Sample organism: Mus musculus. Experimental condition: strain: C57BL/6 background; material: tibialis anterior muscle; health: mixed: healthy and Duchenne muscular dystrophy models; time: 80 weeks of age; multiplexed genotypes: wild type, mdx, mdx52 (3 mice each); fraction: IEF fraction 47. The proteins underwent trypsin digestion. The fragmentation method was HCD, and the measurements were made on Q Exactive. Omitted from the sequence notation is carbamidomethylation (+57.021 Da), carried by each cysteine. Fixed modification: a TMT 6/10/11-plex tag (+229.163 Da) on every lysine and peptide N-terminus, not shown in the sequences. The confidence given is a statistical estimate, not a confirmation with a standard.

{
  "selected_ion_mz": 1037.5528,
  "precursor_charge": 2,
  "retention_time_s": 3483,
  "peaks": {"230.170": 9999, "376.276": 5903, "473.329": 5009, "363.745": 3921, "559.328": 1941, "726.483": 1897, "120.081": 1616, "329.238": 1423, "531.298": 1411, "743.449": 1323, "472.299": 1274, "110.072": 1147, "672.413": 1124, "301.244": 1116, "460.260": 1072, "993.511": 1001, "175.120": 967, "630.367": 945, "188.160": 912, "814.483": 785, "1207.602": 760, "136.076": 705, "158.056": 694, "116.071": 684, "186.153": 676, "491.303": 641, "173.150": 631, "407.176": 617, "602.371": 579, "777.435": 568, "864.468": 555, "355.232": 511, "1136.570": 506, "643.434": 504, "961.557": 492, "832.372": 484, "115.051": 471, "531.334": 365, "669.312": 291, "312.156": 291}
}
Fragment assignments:
y1	376.276
y2	491.303
b1	329.238
b2	472.299
b3	559.328
b4	672.413
b5	743.449
b6	814.483
b7	961.557
a1	301.244
a3	531.334
F immonium	120.081
Y immonium	136.076
tag ion	230.170
First choice: VE(+14.02)SLAAFAECYVDK (confidence 90%)
Modifications: methylation on E2
Precursor mass error: +2.5 ppm
Explained intensity: 51%
Cleavages seen: 9 of 13
Observed mass: 2073.091 Da
Stretches of unproven order: A8-V12